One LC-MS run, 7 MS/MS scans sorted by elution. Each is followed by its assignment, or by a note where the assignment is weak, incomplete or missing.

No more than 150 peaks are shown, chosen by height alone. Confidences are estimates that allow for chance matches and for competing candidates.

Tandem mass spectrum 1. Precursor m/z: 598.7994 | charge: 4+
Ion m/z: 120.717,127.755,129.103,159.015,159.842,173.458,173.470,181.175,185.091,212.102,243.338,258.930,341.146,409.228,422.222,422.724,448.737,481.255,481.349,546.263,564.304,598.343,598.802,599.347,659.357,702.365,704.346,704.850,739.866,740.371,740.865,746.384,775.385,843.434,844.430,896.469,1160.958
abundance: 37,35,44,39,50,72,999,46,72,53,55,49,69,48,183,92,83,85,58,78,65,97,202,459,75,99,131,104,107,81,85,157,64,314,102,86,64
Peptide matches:
#1 K[+58.0055]HHLQPENPGPGGAAPSLEQNR (confidence 0.25)
Ion assignments:
y7	843.434
prec++++	598.802
y7++	422.222
y6	746.384
b13++	704.346
b14++	739.866
b13++ isotope	704.850
b5	702.365
y7++ isotope	422.724
y8-H2O	896.469
y8-H2O++	448.737
b14++ isotope	740.371
y4	546.263
y5	659.357
internal-PS	185.091
internal-PEN	341.146
b15++	775.385
internal-NP	212.102

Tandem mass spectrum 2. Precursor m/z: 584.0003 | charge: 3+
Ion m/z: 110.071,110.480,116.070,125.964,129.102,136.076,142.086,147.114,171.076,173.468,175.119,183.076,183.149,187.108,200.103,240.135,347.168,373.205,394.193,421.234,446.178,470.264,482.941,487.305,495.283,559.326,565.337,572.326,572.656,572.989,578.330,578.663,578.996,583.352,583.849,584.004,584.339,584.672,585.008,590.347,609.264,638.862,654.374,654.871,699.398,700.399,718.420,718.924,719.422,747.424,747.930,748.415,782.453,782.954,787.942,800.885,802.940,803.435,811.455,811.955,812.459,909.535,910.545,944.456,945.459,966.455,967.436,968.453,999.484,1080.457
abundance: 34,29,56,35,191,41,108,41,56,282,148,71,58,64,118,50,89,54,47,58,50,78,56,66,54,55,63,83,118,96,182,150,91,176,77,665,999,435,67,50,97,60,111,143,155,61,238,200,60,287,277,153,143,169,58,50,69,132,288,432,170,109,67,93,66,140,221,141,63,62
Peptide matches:
#1 KQK[+58.0055]QNRPIPQWIR (confidence 0.75)
Ion assignments:
prec+++ isotope	584.339
prec+++	584.004
prec+++ 2nd isotope	584.672
y12++ isotope	811.955
y12++	811.455
y11++	747.424
y11++ isotope	747.930
prec-NH3+++	578.330
y12++ 2nd isotope	812.459
y5	699.398
prec-NH3+++ isotope	578.663
y1	175.119
y10++ isotope	654.871
y12-NH3++ isotope	803.435
y10++	654.374
y7	909.535
prec-NH3+++ 2nd isotope	578.996
y12-NH3++	802.940
y7 isotope	910.545
prec+++ 3rd isotope	585.008
y5 isotope	700.399
b10++	638.862
b6++	421.234
b2-NH3	240.135
y9++	590.347

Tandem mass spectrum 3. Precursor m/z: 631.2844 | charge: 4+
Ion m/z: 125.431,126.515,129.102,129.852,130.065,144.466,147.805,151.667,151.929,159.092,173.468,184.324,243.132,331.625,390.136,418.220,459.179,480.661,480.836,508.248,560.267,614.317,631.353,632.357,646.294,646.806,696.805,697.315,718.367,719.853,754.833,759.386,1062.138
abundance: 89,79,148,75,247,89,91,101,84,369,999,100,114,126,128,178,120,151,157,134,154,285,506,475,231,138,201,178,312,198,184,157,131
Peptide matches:
#1 KTEPSAWSQDTGDANTN[+0.9840]GKDWGR (confidence 0.80)
#2 KTEPSAWSQDTGDAN[+0.9840]TNGKDWGR (confidence 0.10)
These differ only in where the modification sits.
Ion assignments under the best match:
W immonium	159.092
y6	718.367
b6	614.317
y12++	646.294
y13++	696.805
y3	418.220
y10++	560.267
b9++	508.248

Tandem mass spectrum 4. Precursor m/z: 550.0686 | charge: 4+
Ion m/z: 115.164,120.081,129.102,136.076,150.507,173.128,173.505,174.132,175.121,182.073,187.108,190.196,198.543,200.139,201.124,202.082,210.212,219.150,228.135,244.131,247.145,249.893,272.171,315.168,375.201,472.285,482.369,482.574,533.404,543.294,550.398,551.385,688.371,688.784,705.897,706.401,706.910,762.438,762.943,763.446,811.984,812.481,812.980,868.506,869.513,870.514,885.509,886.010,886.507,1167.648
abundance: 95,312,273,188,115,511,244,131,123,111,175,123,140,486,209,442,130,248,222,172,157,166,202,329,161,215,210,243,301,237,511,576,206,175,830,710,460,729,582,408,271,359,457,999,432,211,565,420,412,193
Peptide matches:
#1 LSNIFVIGK[+58.0055]GNKPWISLPR (confidence 0.45)
#2 LSNIFVIGKGNK[+58.0055]PWISLPR (confidence 0.25)
These differ only in where the modification sits.
Ion assignments under the best match:
y7	868.506
y12++	705.897
y13++	762.438
y12++ isotope	706.401
y13++ isotope	762.943
y15++	885.509
a2	173.128
y14++ 2nd isotope	812.980
internal-SN	202.082
y7 isotope	869.513
y15++ isotope	886.010
y15++ 2nd isotope	886.507
y13++ 2nd isotope	763.446
y14++ isotope	812.481
b3	315.168
F immonium	120.081
y14++	811.984
internal-FV-CO	219.150
y4-NH3++	228.135
y4	472.285
y7 2nd isotope	870.514
b2	201.124
y2	272.171
internal-GK[+58.0055]	244.131
internal-NIF	375.201
internal-FV	247.145
a2 isotope	174.132
y1	175.121

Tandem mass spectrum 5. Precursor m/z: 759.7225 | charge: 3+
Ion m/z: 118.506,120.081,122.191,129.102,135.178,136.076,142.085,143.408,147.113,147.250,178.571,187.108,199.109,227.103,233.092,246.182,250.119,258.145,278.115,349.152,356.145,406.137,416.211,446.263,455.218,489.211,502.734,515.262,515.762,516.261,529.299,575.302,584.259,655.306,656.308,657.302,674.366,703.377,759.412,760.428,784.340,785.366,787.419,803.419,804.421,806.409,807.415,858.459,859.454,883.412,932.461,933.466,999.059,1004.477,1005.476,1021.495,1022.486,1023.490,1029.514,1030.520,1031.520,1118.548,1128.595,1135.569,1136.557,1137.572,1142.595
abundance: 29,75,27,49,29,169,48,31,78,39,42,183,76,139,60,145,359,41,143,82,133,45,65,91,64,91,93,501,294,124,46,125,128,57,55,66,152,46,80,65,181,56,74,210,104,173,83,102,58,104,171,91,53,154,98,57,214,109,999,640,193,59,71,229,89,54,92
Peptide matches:
#1 NYASAK[+58.0055]LSELLPEEVEAEVK (confidence 0.70)
Ion assignments:
y9	1029.514
y9 isotope	1030.520
y9++	515.262
a2	250.119
y9++ isotope	515.762
b10	1135.569
b9	1022.486
y7	803.419
y9 2nd isotope	1031.520
b7	806.409
y8	932.461
Y immonium	136.076
b9-H2O	1004.477
y6	674.366
y2	246.182
b2	278.115
internal-PE	227.103
internal-PEE	356.145
internal-PEEVE	584.259
y5	575.302
y9++ 2nd isotope	516.261
b9 isotope	1023.490
y7 isotope	804.421
b9-H2O isotope	1005.476
b9-H2O++	502.734
y10	1142.595
b5-H2O	489.211
y8 isotope	933.466
y4	446.263
b7 isotope	807.415
b3	349.152
y1	147.113
internal-PE-CO	199.109
internal-PEEV	455.218
b10-NH3	1118.548
y1-H2O	129.102
internal-AK[+58.0055]	258.145

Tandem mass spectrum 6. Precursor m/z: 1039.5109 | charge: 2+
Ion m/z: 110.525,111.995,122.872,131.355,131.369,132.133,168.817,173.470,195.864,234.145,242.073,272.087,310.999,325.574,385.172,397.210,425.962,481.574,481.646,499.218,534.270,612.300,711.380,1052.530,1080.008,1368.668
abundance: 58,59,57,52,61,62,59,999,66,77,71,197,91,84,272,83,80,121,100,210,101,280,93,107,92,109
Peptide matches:
#1 [+27.9949]-GADLNLVDSLGYNALHYSK (confidence 0.90)
Calculated mass: 2077.0116 Da
Precursor error: -2.1 ppm
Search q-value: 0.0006
Ion assignments:
b6	612.300
b4	385.172
b5	499.218
b3	272.087
y9	1052.530
y4	534.270
b7	711.380
y3	397.210
y2	234.145

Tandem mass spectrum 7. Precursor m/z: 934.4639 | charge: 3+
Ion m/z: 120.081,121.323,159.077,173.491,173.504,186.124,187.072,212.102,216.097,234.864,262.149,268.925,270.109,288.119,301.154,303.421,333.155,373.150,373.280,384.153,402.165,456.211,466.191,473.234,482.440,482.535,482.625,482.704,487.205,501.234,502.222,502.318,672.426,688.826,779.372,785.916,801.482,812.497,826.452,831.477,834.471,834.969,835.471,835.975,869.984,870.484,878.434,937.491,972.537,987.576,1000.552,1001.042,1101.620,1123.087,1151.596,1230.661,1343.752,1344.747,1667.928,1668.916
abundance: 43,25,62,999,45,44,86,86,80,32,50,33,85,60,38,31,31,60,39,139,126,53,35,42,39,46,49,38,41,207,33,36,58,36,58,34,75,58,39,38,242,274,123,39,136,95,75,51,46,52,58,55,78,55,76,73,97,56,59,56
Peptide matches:
#1 DATNVGDEGGFAPNILENK[+58.0055]EGLELLK (confidence 0.75)
Ion assignments:
y14++ isotope	834.969
y14++	834.471
b5	501.234
b4-H2O	384.153
y15++	869.984
b4	402.165
y14++ 2nd isotope	835.471
y11	1343.752
y15++ isotope	870.484
b2	187.072
b3-H2O	270.109
y9	1101.620
y7	801.482
y10	1230.661
a2	159.077
b3	288.119
y14	1667.928
y18++	1000.552
y6	672.426
y11 isotope	1344.747
y8	987.576
F immonium	120.081
a5	473.234
y14++ 3rd isotope	835.975
y3	373.280
y4	502.318
internal-GGFA	333.155

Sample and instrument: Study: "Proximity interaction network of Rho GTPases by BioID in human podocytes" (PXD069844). The material is from Homo sapiens. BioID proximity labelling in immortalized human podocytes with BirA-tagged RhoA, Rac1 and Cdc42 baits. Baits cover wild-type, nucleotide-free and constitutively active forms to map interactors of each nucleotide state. Recorded for this sample: material: immortalized podocytes, streptavidin pulldown. Enzyme: trypsin. Instrument used: Orbitrap Fusion.